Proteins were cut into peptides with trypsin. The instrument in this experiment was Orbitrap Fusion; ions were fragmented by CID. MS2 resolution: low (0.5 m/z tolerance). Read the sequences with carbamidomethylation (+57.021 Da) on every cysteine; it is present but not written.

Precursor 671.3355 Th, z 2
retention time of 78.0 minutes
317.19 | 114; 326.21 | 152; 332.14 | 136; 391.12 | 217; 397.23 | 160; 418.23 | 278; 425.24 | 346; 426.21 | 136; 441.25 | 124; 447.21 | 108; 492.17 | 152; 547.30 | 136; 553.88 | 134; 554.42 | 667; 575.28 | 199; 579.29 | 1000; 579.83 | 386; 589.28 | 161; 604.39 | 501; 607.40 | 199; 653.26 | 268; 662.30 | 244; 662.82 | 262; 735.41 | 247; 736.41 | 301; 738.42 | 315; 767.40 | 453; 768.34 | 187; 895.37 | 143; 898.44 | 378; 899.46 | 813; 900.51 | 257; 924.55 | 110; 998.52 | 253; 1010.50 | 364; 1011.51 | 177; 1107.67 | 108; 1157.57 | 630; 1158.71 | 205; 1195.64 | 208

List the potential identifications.
AIFDQYGETGLK
Probability: 0.99

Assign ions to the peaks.
y(3) at 317.19 | y(4) at 418.23 | y(5) at 547.30 | y(6) at 604.39 | y(7) at 767.40 | y(8) at 895.37 | y(9) at 1010.50 | y(10) at 1157.57 | y(10)++ at 579.29 | b(3) at 332.14 | b(4) at 447.21 | b(5) at 575.28 | b(6) at 738.42 | b(8) at 924.55 | b(11) at 1195.64 | prec-H2O++ at 662.30 | y(7) isotope at 768.34 | y(9) isotope at 1011.51 | y(10) isotope at 1158.71

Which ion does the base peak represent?
m/z 579.29 is identified as y(10)++, representing the last 10 residues (FDQYGETGLK), charge 2+.

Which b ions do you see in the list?
b3, b4, b5, b6, b8 and b11.

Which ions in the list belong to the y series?
y3, y4, y5, y6, y7, y8, y9 and y10.